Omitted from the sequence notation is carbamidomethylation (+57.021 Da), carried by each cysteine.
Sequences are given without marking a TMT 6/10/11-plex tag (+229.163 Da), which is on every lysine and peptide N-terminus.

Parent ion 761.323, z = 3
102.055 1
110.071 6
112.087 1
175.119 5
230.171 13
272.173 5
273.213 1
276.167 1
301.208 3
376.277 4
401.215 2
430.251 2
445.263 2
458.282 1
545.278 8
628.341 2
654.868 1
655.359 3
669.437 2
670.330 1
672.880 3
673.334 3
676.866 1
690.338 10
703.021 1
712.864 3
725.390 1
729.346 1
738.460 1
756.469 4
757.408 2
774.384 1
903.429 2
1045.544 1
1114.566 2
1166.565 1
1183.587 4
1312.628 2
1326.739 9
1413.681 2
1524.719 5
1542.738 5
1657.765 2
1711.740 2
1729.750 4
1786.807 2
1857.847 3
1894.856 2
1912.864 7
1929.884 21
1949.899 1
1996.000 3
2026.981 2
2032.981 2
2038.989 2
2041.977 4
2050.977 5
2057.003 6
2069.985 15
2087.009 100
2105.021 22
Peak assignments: 376.277 y1 +K | 669.437 y3 +HR | 756.469 y4 +S | 1045.544 y6 +CE | 301.208 b1 +A | 430.251 b2 +E | 545.278 b3 +D | 673.334 b4 +Q | 774.384 b5 +T | 903.429 b6 +E | 738.460 y4-18 | 1114.566 y7-98 | 273.213 a1 | 102.055 immonium E | 110.071 immonium H | 112.087 immonium R-17 | 230.171 intact tag
Ranked matches:
1) AEDQTES[+79.9663]S[+79.9663]CESHRK (confidence 0.90)
Mods: phosphorylation on S7 and phosphorylation on S8; Elemental formula: C79[13C]8H144N24[15N]2O39P2S; Monoisotopic mass: 2280.9489 Da; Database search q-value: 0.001; Species: Homo sapiens

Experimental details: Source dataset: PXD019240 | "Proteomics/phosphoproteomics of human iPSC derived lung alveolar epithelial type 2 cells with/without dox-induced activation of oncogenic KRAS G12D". The specimen is from Homo sapiens. Proteolysis: trypsin. For these measurements the instrument was Q Exactive HF-X. Fragment m/z values are singly charged equivalents where a charge could be assigned, and as recorded otherwise.